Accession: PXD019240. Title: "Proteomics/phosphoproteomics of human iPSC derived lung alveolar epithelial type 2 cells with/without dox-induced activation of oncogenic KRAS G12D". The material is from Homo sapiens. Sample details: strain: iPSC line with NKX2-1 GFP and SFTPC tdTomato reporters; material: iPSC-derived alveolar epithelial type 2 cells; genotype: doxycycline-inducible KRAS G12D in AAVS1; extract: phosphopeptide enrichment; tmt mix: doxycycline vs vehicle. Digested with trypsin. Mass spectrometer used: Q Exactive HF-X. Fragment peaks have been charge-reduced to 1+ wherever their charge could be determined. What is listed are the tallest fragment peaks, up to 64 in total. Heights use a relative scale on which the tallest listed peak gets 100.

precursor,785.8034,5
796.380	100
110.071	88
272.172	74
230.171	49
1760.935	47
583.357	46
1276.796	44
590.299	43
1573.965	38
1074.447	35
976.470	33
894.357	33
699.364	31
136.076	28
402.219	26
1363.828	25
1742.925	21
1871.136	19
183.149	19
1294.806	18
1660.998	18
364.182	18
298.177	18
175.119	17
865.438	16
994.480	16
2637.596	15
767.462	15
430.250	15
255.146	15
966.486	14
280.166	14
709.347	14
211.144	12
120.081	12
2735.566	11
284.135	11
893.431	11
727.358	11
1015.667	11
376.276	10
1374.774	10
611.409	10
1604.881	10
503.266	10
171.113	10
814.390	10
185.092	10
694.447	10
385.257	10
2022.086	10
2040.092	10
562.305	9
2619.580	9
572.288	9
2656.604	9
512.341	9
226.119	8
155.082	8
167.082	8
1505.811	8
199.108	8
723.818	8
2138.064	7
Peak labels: 175.119 (y1 +R) | 272.172 (y2 +P) | 385.257 (y3 +I) | 583.357 (y5 +PT) | 1374.774 (y10) | 402.219 (b2 +[TMT6plex]-GD) | 503.266 (b3 +T) | 590.299 (b4 +S) | 727.358 (b5 +H) | 364.182 (b5++) | 894.357 (b6 +S[Phospho]) | 255.146 (y2-NH3) | 1276.796 (y10-H3PO4) | 1363.828 (y11-H3PO4) | 1573.965 (y13-H3PO4) | 1660.998 (y14-H3PO4) | 1871.136 (y16-H3PO4) | 2735.566 (y22-H3PO4) | 572.288 (b4-H2O) | 709.347 (b5-H2O) | 796.380 (b6-H3PO4) | 893.431 (b7-H3PO4) | 994.480 (b8-H3PO4) | 1074.447 (b8-H2O) | 1505.811 (b11-H3PO4) | 1604.881 (b12-H3PO4) | 562.305 (a4) | 699.364 (a5) | 155.082 (PG internal) | 167.082 (SP-H2O internal) | 171.113 (GI internal) | 183.149 (PL-CO internal) | 185.092 (SP internal) | 199.108 (PT internal) | 211.144 (PL internal) | 280.166 (PLS-H2O internal) | 298.177 (PLS internal) | 512.341 (PGK[TMT6plex] internal) | 611.409 (PGK[TMT6plex]V internal) | 865.438 (PGK[TMT6plex]VSS[Phospho] internal) | 110.071 (imm H) | 230.171 (tag ion)
Rank 1: [TMT6plex]-GDTSHS[Phospho]PTPGK[TMT6plex]VSS[Phospho]PLSPLSPGIK[TMT6plex]S[Phospho]PTIPR
Probability correct: 70%
Also possible: [TMT6plex]-GDTSHS[Phospho]PTPGK[TMT6plex]VS[Phospho]SPLSPLSPGIK[TMT6plex]S[Phospho]PTIPR, 15%; [TMT6plex]-GDTSHSPT[Phospho]PGK[TMT6plex]VSS[Phospho]PLSPLSPGIK[TMT6plex]S[Phospho]PTIPR, 5%
Neutral mass: 3923.981 Da